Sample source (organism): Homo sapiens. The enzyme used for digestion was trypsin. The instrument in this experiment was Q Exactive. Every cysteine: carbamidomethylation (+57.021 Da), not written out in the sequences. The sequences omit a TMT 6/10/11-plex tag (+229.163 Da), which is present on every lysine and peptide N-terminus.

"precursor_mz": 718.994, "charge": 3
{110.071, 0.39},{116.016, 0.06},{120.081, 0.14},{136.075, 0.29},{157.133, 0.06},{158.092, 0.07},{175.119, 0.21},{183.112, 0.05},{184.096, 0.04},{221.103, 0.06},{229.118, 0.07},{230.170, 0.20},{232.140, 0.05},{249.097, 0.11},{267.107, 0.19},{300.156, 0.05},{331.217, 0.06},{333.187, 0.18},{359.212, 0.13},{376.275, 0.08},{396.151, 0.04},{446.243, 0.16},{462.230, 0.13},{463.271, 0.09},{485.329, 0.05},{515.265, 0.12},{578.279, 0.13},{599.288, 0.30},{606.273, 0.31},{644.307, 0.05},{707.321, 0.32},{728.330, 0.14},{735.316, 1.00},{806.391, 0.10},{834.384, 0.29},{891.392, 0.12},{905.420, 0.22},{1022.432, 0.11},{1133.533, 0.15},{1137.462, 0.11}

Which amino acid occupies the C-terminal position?
Arginine, i.e. R.

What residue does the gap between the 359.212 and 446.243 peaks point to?
Delta = 87.031; match: serine (S) (residue mass 87.032).

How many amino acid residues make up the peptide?
A total of 16 residues.

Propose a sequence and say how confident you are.
ESCEVALDMYEHETGR, 99%

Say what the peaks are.
b4 735.316
H immonium 110.071
a4 707.321
b3 606.273
y5 599.288
b5 834.384
Y immonium 136.075
b6 905.420
y1 175.119
tag ion 230.170
internal-EH 267.107
y3 333.187
b2 446.243
b8 1133.533
y6 728.330
y4 462.230
b1 359.212
a3 578.279
y7 891.392
y8 1022.432
y9 1137.462
internal-EH-H2O 249.097
a5 806.391
internal-EV 229.118
y1-NH3 158.092
a1 331.217
y2 232.140
internal-EVA 300.156
internal-EHE 396.151

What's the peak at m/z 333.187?
mz=333.187; ion=y3; description=the last 3 residues (TGR), charge 1+